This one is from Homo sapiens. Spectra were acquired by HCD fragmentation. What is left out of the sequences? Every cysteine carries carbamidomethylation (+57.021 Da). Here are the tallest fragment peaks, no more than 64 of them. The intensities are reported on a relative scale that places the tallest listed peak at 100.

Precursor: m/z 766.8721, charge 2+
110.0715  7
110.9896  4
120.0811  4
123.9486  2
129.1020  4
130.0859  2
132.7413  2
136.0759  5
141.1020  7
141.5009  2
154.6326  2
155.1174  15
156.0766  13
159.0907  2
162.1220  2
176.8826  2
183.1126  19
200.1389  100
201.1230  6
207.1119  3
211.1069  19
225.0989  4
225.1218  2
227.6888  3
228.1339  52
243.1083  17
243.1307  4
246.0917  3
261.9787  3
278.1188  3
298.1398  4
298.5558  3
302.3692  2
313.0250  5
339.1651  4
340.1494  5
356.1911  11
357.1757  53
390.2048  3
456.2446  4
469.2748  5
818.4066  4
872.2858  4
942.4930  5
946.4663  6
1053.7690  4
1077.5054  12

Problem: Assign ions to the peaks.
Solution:
y1+	156.0766
y2+	243.1083
y3+	356.1911
y4+	469.2748
y8+	946.4663
y9+	1077.5054
b2+	228.1339
b3+	357.1757
b4+	456.2446
y2-H2O+	225.0989
b2-NH3+	211.1069
b3-H2O+	339.1651
b3-NH3+	340.1494
a2+	200.1389
int. LS-H2O	183.1126
int. LS	201.1230
int. MN	246.0917
int. FEL	390.2048
immonium H	110.0715
immonium F	120.0811

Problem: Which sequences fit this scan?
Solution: NIEVMNSFELLSH
Probability: 99%
Other candidates: none close

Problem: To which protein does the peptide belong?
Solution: COP9 signalosome complex subunit 6 (COPS6, Q7L5N1), residues 80 to 92.

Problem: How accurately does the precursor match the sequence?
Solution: The error is -2.9 ppm, given a calculated m/z of 766.8743.

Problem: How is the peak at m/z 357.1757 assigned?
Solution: Ion b3+ is the peak at m/z 357.1757: the first 3 residues (NIE), charge 1+.

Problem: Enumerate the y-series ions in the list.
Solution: y1, y2, y3, y4, y8 and y9.